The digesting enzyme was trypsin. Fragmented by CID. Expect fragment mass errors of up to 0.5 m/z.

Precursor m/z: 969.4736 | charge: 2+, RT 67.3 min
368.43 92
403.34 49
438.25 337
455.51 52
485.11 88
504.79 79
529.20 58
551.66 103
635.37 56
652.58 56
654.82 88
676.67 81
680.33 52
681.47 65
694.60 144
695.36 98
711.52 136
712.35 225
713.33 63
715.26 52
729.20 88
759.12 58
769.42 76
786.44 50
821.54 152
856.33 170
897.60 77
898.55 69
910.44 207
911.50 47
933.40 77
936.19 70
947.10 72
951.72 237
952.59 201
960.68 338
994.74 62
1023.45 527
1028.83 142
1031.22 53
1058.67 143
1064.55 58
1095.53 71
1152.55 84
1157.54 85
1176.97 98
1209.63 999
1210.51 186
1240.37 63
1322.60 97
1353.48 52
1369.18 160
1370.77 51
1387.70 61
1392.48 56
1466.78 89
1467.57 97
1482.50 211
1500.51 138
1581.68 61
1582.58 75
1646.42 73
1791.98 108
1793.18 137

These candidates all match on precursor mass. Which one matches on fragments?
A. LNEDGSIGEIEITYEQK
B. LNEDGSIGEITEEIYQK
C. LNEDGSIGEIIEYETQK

B; LNEDGSIGEITEEIYQK.

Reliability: very strong, 99%
Peak labels: 438.25 (y(3)), 680.33 (y(5)), 910.44 (y(7)), 1023.45 (y(8)), 1152.55 (y(9)), 1209.63 (y(10)), 1322.60 (y(11)), 1466.78 (y(13)), 1581.68 (y(14)), 856.33 (y(15)++), 529.20 (b(5)), 729.20 (b(7)), 786.44 (b(8)), 1387.70 (b(13)), 1500.51 (b(14)), 1791.98 (b(16)), 711.52 (b(7)-H2O), 712.35 (b(7)-NH3), 769.42 (b(8)-NH3), 897.60 (b(9)-H2O), 1370.77 (b(13)-NH3), 960.68 (p-H2O++), 713.33 (b(7)-NH3 iso1), 911.50 (y(7) iso1), 1210.51 (y(10) iso1), 1793.18 (b(16) iso1)